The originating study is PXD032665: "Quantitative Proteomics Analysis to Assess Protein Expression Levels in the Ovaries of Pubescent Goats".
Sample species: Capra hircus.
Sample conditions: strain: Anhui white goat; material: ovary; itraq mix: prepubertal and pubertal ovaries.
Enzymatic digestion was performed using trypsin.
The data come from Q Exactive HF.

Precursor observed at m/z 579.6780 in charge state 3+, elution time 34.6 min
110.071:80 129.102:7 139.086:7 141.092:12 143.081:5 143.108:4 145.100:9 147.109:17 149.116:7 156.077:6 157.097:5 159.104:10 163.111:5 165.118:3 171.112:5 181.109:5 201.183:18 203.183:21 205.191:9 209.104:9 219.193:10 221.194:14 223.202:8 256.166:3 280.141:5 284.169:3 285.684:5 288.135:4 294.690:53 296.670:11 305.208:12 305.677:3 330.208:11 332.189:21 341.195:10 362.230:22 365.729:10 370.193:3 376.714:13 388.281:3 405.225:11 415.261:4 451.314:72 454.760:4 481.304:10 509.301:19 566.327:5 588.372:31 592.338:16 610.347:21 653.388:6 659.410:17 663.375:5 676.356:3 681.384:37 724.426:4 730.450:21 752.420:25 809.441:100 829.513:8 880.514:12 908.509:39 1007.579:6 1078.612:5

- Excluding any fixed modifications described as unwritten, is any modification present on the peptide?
  Yes, the peptide carries an iTRAQ 8-plex tag on the N-terminus and an iTRAQ 8-plex tag on K12.

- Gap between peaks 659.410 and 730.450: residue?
  The separation is 71.040, consistent with alanine (A) at residue mass 71.037.

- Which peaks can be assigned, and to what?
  [(451.314, "y1"), (588.372, "y2"), (294.690, "y2^2+"), (659.410, "y3"), (330.208, "y3^2+"), (730.450, "y4"), (365.729, "y4^2+"), (829.513, "y5"), (415.261, "y5^2+"), (362.230, "b1"), (509.301, "b2"), (610.347, "b3"), (681.384, "b4"), (752.420, "b5"), (809.441, "b6"), (908.509, "b7"), (1007.579, "b8"), (1078.612, "b9"), (592.338, "b3-18"), (663.375, "b4-18"), (481.304, "a2"), (653.388, "a4"), (724.426, "a5"), (880.514, "a7"), (129.102, "int GV-28"), (143.081, "int AA"), (157.097, "int GV"), (171.112, "int VA"), (181.109, "int AH-28"), (209.104, "int AH"), (256.166, "int GVV"), (280.141, "int AAH"), (110.071, "Imm-H")]

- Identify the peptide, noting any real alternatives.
  [iTRAQ8plex]-GFTAAGVVAAHK[iTRAQ8plex] [almost certain]

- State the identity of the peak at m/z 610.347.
  m/z 610.347: b3, the first 3 residues (GFT), charge 1+.